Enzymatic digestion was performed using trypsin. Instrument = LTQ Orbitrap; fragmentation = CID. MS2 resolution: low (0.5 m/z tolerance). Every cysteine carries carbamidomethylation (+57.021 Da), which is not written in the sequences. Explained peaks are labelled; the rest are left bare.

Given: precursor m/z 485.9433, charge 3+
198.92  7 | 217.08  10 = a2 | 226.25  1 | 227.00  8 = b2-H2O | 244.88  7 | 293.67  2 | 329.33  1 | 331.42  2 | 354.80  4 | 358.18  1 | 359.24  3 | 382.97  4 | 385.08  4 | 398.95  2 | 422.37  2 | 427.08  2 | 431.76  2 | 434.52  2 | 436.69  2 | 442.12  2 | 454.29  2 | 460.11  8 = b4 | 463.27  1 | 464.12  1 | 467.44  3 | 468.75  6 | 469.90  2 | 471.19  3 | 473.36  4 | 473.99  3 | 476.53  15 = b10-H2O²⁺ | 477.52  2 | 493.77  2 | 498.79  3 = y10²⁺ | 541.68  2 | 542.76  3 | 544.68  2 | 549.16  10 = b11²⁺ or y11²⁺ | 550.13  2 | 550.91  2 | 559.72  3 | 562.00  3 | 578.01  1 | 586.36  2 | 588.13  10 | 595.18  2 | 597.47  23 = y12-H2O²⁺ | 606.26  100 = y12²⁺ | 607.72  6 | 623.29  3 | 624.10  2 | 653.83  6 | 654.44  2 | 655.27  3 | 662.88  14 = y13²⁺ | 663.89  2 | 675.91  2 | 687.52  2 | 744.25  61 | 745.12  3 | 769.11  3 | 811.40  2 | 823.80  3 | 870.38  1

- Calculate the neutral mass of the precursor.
  It comes to 1454.808 Da, via (m/z − 1.00728) × 3.

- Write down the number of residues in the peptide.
  14 residues.

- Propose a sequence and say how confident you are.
  MLNTGKGPAVQALR, probability 99%

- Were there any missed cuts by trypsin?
  1, on the C-terminal side of K6.

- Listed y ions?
  y10, y12 and y13.